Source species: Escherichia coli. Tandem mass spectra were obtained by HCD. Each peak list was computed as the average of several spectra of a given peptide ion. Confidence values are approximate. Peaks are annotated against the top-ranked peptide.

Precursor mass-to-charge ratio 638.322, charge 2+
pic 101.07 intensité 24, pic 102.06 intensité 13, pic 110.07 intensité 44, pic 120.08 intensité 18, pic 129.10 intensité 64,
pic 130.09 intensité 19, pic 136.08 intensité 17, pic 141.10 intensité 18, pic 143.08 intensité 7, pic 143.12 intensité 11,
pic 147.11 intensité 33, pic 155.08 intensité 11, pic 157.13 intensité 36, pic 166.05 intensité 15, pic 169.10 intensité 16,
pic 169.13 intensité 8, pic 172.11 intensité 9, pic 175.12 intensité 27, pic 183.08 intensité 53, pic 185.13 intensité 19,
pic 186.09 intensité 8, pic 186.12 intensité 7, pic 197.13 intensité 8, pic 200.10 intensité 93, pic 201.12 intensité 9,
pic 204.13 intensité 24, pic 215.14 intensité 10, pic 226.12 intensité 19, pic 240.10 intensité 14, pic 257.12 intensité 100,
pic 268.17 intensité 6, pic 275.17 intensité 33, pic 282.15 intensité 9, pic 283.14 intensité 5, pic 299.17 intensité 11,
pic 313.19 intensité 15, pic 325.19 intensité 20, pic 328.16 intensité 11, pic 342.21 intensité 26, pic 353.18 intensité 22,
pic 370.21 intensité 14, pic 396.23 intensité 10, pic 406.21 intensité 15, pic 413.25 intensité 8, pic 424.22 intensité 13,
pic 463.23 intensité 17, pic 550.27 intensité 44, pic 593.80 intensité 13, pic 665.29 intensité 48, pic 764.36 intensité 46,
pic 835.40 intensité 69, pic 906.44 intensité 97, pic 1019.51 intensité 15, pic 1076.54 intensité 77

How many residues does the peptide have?
Length: 14 residues.

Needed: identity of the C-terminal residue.
K, lysine.

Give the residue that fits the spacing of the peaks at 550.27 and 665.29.
A residue mass of 115.03, that of aspartate (D), matches the observed gap of 115.02.

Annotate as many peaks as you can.
y1: 147.11
y2: 204.13
y3: 275.17
y4: 406.21
y5: 463.23
y6: 550.27
y7: 665.29
y8: 764.36
y9: 835.40
y10: 906.44
y11: 1019.51
y12: 1076.54
b2: 200.10
b3: 257.12
b4: 370.21
y1-18: 129.10
y1-17: 130.09
y2-18: 186.12
b2-17: 183.08
b3-17: 240.10
b4-17: 353.18
b5-17: 424.22
a2: 172.11
a4: 342.21
AA internal: 143.08
LA-28 internal: 157.13
LA internal: 185.13
QG internal: 186.09
QGL internal: 299.17
GLAA internal: 313.19
immonium Q: 101.07

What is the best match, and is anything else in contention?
{"AQGLAAVDSGMAGK": 0.99}

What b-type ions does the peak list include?
b2, b3 and b4.

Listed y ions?
y1, y2, y3, y4, y5, y6, y7, y8, y9, y10, y11 and y12.